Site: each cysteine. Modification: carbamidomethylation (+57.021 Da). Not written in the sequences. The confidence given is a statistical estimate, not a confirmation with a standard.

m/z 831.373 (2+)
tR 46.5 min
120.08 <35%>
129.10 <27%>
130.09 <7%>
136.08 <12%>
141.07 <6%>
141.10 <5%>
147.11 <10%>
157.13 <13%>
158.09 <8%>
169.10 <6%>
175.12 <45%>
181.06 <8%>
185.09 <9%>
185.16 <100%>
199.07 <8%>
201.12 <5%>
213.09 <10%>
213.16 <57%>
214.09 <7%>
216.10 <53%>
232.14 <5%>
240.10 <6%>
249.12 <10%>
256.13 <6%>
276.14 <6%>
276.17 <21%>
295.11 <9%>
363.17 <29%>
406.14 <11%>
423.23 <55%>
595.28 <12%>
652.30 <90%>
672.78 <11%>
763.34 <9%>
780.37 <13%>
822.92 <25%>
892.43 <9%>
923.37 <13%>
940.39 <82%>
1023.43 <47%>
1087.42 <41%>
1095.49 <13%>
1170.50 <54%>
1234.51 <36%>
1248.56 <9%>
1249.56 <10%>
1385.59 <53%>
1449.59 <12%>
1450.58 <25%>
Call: VISQFM[+15.9949]CQGGDFTR
Chance of being right: 99%
Modifications: oxidation on M6
Calculated mass: 1660.7338 Da
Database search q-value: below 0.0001
Taxon: Phaeocystis antarctica
Residues whose order the peaks leave open: V1-I2, S3-F5, G10-D11
Labelled peaks:
ion	m/z
imm. F	120.08
y1-17	158.09
y1	175.12
a2	185.16
int(IS)	201.12
b2	213.16
int(SQ)	216.10
int(FT)	249.12
y2	276.17
int(FM[+15.9949])	295.11
int(SQF)	363.17
y3	423.23
y5	595.28
y6	652.30
y11-18^2	672.78
y7-17	763.34
y7	780.37
y8-17	923.37
y8	940.39
y9-64	1023.43
y9	1087.42
y10-64	1170.50
y12-64	1385.59
y12	1449.59

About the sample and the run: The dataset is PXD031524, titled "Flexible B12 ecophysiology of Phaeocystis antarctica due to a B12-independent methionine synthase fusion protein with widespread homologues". Sample from Phaeocystis antarctica. Protein digestion was performed with trypsin. The experiment used Q Exactive as its mass spectrometer.